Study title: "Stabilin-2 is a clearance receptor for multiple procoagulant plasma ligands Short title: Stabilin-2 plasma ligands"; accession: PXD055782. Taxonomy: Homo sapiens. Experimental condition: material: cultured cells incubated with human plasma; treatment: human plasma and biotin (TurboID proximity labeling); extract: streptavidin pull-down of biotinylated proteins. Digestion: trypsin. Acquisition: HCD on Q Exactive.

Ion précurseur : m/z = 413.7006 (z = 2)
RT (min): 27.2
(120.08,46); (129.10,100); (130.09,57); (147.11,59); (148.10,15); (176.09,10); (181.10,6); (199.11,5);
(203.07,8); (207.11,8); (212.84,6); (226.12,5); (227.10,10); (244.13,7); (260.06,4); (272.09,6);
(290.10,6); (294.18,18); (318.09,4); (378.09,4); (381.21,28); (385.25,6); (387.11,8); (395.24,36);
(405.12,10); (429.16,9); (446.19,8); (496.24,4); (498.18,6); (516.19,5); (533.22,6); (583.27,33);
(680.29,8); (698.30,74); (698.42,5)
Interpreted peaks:
147.11  y1+ +K
294.18  y2+ +F
381.21  y3+ +S
496.24  y4+ +D
583.27  y5+ +S
698.30  y6+ +D
244.13  b2+ +KD
446.19  b4+ +SD
533.22  b5+ +S
680.29  b6+ +F
129.10  y1-H2O+
130.09  y1-NH3+
226.12  b2-H2O+
227.10  b2-NH3+
429.16  b4-NH3+
516.19  b5-NH3+
203.07  int. DS
272.09  int. SDS-H2O
290.10  int. SDS
318.09  int. DSD
405.12  int. DSDS
120.08  immonium F
Possible sequences:
* KDSDSFK: 99%
Modified residues: none
Precursor mass error: -0.2 ppm
Matched intensity: 81%
Backbone bonds with an ion: 6 of 6
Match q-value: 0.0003
Protein match: Integrin beta-1 (ITGB1, P05556)
Protein's organism: Homo sapiens
Measured neutral mass: 825.387 Da